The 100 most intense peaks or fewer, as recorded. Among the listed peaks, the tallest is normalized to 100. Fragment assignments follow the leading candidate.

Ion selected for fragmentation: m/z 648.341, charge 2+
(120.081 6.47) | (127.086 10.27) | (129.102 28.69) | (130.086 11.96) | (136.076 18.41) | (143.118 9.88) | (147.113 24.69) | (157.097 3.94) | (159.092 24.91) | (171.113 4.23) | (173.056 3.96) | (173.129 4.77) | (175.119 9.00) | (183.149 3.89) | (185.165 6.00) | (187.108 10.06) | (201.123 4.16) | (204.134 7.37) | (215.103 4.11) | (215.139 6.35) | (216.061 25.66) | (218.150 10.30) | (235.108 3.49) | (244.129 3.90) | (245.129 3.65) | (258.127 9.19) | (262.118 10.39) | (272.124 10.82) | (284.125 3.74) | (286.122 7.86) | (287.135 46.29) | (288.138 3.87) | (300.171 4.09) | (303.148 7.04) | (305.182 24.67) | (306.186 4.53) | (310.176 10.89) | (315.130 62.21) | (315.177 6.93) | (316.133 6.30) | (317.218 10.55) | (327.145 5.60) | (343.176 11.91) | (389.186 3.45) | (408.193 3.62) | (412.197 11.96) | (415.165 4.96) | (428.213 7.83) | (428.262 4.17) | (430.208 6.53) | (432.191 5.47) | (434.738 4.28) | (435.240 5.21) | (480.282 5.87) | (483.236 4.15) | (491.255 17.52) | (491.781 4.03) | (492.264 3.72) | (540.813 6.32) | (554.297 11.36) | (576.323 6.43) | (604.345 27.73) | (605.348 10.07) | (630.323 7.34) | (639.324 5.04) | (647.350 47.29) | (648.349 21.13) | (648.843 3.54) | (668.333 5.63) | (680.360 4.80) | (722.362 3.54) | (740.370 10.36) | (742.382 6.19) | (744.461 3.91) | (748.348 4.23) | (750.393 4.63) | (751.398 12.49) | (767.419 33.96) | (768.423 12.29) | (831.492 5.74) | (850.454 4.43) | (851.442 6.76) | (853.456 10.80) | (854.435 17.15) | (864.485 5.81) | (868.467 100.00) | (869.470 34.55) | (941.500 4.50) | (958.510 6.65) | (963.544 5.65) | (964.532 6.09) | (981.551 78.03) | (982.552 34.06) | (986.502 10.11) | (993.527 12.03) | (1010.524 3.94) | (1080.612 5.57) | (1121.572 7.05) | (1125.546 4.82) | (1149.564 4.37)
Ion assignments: 147.11 [y1 +K], 310.18 [y2 +Y], 554.30 [y4 +PF], 767.42 [y6 +GR], 868.47 [y7 +T], 434.74 [y7 2+], 981.55 [y8 +L], 1080.61 [y9 +V], 540.81 [y9 2+], 216.06 [b2 +[+43.0058]-GD], 315.13 [b3 +V], 428.21 [b4 +L], 742.38 [b7 +TGR], 986.50 [b9 +PF], 1149.56 [b10 +Y], 129.10 [y1-H2O], 130.09 [y1-NH3], 750.39 [y6-NH3], 850.45 [y7-H2O], 851.44 [y7-NH3], 963.54 [y8-H2O], 964.53 [y8-NH3], 287.14 [a3], 958.51 [a9], 1121.57 [a10], 187.11 [DV-CO internal], 215.10 [DV internal], 215.14 [LT internal], 245.13 [PF internal], 315.18 [TGR internal], 408.19 [PFY internal], 428.26 [LTGR internal], 120.08 [imm F], 136.08 [imm Y], 288.14 [a3 isotope], 316.13 [b3 isotope], 768.42 [y6 isotope], 869.47 [y7 isotope], 982.55 [y8 isotope]
Candidates:
* [+43.0058]-GDVLTGRPFYK | confident
Modifications: carbamylation on the N-terminus; Protein: Fibrillin-2 (FBN2, P35556); Residues: 1062-1072; Taxon: Homo sapiens; Neutral mass: 1294.667 Da

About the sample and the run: Organism: Homo sapiens. Experimental condition: clinical group: histologically normal; time: fetal; material: testis; extract: basic reversed-phase peptide fractionation; method: basic reversed-phase fractionation, LTQ Orbitrap Elite; fraction: 06. Enzymatic digestion was performed using trypsin. Which fragmentation method? HCD.